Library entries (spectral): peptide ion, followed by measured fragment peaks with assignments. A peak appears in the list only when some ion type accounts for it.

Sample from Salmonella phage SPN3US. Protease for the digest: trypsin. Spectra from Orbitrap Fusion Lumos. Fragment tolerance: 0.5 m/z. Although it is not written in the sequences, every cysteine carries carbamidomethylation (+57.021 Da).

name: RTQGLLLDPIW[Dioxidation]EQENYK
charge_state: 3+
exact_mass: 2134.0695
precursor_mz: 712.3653
ms2:
  129.2: 92  # a1
  136.1: 315  # immonium Y
  147.1: 134  # y1
  310.3: 94  # y2
  358.3: 62  # a3
  424.3: 172  # y3
  443.2: 160  # b4
  528.3: 116  # a5
  553.4: 141  # y4
  556.3: 526  # b5
  557.3: 155  # b5 13C
  571.4: 62  # y8^2
  620.1: 533  # y9^2
  664.3: 75  # y5-NH3
  669.4: 670  # b6
  670.4: 295  # b6 13C
  681.3: 156  # y5
  754.5: 125  # a7
  782.5: 215  # b7
  783.5: 129  # b7 13C
  810.3: 185  # y6
  811.4: 103  # y6 13C
  880.5: 75  # b8-NH3
  897.5: 999  # b8
  898.5: 501  # b8 13C
  1011.4: 119  # y7-NH3
  1012.4: 68  # y7-NH3 13C
  1028.4: 344  # y7
  1029.4: 201  # y7 13C
  1141.5: 74  # y8
  1238.5: 116  # y9
Probability correct: 90%